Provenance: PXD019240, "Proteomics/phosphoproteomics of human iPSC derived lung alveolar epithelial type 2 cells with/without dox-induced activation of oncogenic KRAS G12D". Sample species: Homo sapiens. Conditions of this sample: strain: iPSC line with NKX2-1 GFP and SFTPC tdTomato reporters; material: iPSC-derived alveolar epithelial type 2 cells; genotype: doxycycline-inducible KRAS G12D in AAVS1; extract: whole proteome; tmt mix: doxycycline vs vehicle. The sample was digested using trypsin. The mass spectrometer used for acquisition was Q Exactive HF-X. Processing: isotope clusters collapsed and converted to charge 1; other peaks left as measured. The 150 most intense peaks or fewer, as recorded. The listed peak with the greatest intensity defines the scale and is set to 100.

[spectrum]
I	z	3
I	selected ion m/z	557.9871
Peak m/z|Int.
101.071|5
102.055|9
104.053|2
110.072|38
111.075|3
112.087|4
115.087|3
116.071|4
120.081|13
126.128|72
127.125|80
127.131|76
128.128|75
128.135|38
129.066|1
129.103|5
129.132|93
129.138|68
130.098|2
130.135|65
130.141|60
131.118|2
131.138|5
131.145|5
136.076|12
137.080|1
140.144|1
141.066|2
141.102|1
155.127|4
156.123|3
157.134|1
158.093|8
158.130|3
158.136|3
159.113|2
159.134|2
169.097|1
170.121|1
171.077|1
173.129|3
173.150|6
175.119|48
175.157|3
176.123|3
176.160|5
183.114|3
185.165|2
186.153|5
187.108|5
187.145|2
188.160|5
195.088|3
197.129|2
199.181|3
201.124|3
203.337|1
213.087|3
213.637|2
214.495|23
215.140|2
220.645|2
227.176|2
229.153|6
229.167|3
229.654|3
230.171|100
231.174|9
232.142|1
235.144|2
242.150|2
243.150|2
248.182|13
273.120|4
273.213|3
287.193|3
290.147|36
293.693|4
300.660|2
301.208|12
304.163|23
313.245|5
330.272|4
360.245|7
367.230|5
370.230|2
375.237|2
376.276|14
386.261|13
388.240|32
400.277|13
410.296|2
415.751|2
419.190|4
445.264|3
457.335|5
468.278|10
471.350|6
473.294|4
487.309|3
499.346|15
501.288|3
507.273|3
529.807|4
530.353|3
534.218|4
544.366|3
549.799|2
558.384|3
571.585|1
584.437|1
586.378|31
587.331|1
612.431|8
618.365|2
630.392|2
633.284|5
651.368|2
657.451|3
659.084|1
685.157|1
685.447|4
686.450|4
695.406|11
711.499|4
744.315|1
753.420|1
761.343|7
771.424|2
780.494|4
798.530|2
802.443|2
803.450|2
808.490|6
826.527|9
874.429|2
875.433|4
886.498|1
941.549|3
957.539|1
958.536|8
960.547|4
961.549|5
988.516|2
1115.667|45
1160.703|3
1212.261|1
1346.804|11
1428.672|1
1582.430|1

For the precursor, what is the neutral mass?
1670.939 Da, calculated as (m/z − 1.00728) × 3.

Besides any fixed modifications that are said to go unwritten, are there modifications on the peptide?
Yes. Mods: a TMT 6/10/11-plex tag on K2.

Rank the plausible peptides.
LK(+229.16)DVLLQVDDER 99%

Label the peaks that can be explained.
101.071 = immonium Q, 102.055 = immonium E, 112.087 = immonium R-NH3, 126.128 = tag reporter, 127.125 = tag reporter, 127.131 = tag reporter, 128.128 = tag reporter, 128.135 = tag reporter, 129.132 = tag reporter, 129.138 = tag reporter, 130.135 = tag reporter, 130.141 = tag reporter, 131.138 = tag reporter, 131.145 = tag reporter, 158.093 = y(1)-NH3, 175.119 = y(1), 176.123 = y(1) isotope, 227.176 = b(2)-H2O 2+, 230.171 = cleaved tag, 231.174 = cleaved tag isotope, 293.693 = b(3) 2+, 304.163 = y(2), 419.190 = y(3), 471.350 = b(2), 534.218 = y(4), 586.378 = b(3), 633.284 = y(5), 657.451 = a(4), 685.447 = b(4), 744.315 = y(6)-NH3, 761.343 = y(6), 771.424 = y(11)-NH3 2+, 798.530 = b(5), 874.429 = y(7)

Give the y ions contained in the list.
y1, y2, y3, y4, y5, y6 and y7.